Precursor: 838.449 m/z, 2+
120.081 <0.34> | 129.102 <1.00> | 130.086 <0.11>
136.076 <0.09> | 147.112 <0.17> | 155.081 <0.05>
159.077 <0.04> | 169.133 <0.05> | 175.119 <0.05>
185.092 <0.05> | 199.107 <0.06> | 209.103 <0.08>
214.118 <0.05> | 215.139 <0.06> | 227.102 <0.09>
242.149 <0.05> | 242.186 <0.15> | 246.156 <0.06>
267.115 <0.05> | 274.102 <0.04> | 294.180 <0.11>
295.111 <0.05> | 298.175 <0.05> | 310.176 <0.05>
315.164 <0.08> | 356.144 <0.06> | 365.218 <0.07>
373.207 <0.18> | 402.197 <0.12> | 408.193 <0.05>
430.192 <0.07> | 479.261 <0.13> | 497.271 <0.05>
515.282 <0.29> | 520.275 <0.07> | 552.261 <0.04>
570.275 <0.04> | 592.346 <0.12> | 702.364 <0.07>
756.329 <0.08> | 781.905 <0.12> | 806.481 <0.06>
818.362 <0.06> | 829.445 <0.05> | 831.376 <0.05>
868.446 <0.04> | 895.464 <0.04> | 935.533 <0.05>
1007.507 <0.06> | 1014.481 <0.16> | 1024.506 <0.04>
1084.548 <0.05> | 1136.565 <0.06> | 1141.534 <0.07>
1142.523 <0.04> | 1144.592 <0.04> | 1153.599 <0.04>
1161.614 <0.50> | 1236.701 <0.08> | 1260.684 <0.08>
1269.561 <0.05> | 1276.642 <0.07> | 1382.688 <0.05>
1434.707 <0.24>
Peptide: LKGTDPEETILNAFK (prob. 99%)
Molecular formula: C75H122N18O25
Calculated mass: 1674.8829 Da
Share of listed intensity explained: 64%
Bonds covered: 10 of 14
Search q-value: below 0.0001
Protein: Myosin regulatory light chain 10 (myl10, Q567X8)
Organism: Danio rerio
Residues the ladder does not order: G3-T4, P6-E8, T9-I10
Peak assignments:
120.081 <0.34> = Imm-F | 129.102 <1.00> = y1-H2O | 130.086 <0.11> = y1-NH3
136.076 <0.09> = n/a | 147.112 <0.17> = y1 | 155.081 <0.05> = n/a
159.077 <0.04> = int(GT) | 169.133 <0.05> = n/a | 175.119 <0.05> = n/a
185.092 <0.05> = n/a | 199.107 <0.06> = int(PE-CO) | 209.103 <0.08> = n/a
214.118 <0.05> = n/a | 215.139 <0.06> = int(TI) | 227.102 <0.09> = int(PE)
242.149 <0.05> = n/a | 242.186 <0.15> = b2 | 246.156 <0.06> = n/a
267.115 <0.05> = n/a | 274.102 <0.04> = int(GTD) | 294.180 <0.11> = y2
295.111 <0.05> = n/a | 298.175 <0.05> = n/a | 310.176 <0.05> = n/a
315.164 <0.08> = n/a | 356.144 <0.06> = int(PEE) | 365.218 <0.07> = y3
373.207 <0.18> = n/a | 402.197 <0.12> = int(KGTD) | 408.193 <0.05> = n/a
430.192 <0.07> = n/a | 479.261 <0.13> = y4 | 497.271 <0.05> = b5-H2O
515.282 <0.29> = b5 | 520.275 <0.07> = n/a | 552.261 <0.04> = n/a
570.275 <0.04> = int(PEETI) | 592.346 <0.12> = y5 | 702.364 <0.07> = n/a
756.329 <0.08> = n/a | 781.905 <0.12> = y14^2 | 806.481 <0.06> = y7
818.362 <0.06> = n/a | 829.445 <0.05> = precursor-H2O^2 | 831.376 <0.05> = n/a
868.446 <0.04> = n/a | 895.464 <0.04> = n/a | 935.533 <0.05> = n/a
1007.507 <0.06> = n/a | 1014.481 <0.16> = n/a | 1024.506 <0.04> = n/a
1084.548 <0.05> = b10 | 1136.565 <0.06> = n/a | 1141.534 <0.07> = n/a
1142.523 <0.04> = n/a | 1144.592 <0.04> = y10-NH3 | 1153.599 <0.04> = n/a
1161.614 <0.50> = y10 | 1236.701 <0.08> = n/a | 1260.684 <0.08> = n/a
1269.561 <0.05> = n/a | 1276.642 <0.07> = y11 | 1382.688 <0.05> = n/a
1434.707 <0.24> = y13

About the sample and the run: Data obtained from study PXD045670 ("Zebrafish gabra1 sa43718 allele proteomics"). Sample source (organism): Danio rerio. Proteomics of whole brain homogenates from zebrafish larvae carrying the gabra1 sa43718 nonsense allele compared with wildtype siblings. Pools of nine brains per genotype with two biological replicates were analysed to find proteins with abnormal expression after loss of gabra1 function. Conditions of this sample: material: whole brain homogenate. Proteins were cut into peptides with trypsin. Spectra were acquired on Q Exactive.